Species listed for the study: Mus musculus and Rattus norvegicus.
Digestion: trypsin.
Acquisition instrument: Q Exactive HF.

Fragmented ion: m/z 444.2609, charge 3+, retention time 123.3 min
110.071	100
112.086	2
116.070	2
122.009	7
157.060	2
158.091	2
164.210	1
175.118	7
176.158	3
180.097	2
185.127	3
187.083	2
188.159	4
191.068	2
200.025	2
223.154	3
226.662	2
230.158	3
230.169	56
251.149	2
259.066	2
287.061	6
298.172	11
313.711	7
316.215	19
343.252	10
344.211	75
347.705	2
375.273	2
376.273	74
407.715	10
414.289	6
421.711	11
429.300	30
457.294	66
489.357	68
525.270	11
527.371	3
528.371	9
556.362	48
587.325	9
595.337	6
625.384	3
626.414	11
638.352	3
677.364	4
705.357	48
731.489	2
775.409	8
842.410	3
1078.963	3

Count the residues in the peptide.
7 amino acid residues.

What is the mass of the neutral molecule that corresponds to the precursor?
Take the m/z, subtract 1.00728, multiply what remains by 3, and you get 1329.761 Da.

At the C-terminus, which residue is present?
K = lysine.

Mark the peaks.
376.273 -> y1 +K(tmt), 489.357 -> y2 +L, 626.414 -> y3 +H, 313.711 -> y3(2+), 775.409 -> y4 +C(mmts), 344.211 -> b1 +(tmt)-N, 457.294 -> b2 +L, 556.362 -> b3 +V, 705.357 -> b4 +C(mmts), 842.410 -> b5 +H, 421.711 -> b5(2+), 316.215 -> a1, 429.300 -> a2, 528.371 -> a3, 677.364 -> a4, 223.154 -> HL-CO internal, 251.149 -> HL internal, 259.066 -> C(mmts)H-CO internal, 287.061 -> C(mmts)H internal, 110.071 -> imm H, 230.169 -> cleaved tag

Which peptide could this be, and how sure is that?
(tmt)-NLVC(mmts)HLK(tmt)
Confidence: 0.99

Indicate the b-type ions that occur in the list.
b1, b2, b3, b4 and b5.

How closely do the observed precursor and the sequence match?
The deviation from the calculated m/z of 444.2628 is -4.4 ppm.